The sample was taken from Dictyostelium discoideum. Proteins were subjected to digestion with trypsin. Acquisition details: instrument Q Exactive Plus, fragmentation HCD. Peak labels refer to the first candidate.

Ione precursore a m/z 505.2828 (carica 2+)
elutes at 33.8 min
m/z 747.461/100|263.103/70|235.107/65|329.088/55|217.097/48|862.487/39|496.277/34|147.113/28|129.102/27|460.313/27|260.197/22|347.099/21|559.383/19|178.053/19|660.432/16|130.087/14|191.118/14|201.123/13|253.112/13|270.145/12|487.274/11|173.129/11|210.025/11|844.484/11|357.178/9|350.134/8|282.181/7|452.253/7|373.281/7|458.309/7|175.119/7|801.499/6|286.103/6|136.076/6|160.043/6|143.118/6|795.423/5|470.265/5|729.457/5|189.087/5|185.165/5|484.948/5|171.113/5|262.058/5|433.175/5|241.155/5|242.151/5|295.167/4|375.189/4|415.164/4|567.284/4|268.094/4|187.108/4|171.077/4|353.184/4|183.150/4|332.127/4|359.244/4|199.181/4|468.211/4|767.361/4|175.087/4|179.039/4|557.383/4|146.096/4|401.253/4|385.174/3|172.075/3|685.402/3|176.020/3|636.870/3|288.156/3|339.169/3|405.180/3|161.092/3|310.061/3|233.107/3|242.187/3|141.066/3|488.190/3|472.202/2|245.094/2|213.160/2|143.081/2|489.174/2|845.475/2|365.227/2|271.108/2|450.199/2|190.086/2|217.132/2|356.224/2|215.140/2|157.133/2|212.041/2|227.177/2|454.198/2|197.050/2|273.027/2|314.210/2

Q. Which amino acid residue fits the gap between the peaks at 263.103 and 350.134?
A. The separation is 87.031, consistent with serine (S) at residue mass 87.032.

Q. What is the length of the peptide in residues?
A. Residue count: 9.

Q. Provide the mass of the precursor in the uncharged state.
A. 1008.551 Da, calculated as (m/z − 1.00728) × 2.

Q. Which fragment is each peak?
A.
147.113 y1
260.197 y2
373.281 y3
460.313 y4
559.383 y5
660.432 y6
747.461 y7
862.487 y8
263.103 b2
350.134 b3
129.102 y1-H2O
130.087 y1-NH3
242.187 y2-H2O
729.457 y7-H2O
365.227 y7-H2O 2+
844.484 y8-H2O
245.094 b2-H2O
332.127 b3-H2O
433.175 b4-H2O
235.107 a2
496.277 p-H2O 2+
161.092 internal ST-CO
171.077 internal ST-H2O
173.129 internal TV-CO
187.108 internal VS
189.087 internal ST
199.181 internal LL-CO
201.123 internal TV
227.177 internal LL
270.145 internal STV-H2O
288.156 internal STV
375.189 internal STVS

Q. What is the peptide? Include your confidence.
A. {"FDSTVSLLK": "99%"}

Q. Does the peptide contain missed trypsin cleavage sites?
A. No missed cleavages.

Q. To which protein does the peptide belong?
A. RCR-type E3 ubiquitin transferase (DDB_G0284853, Q54P29), residues 3400 to 3408.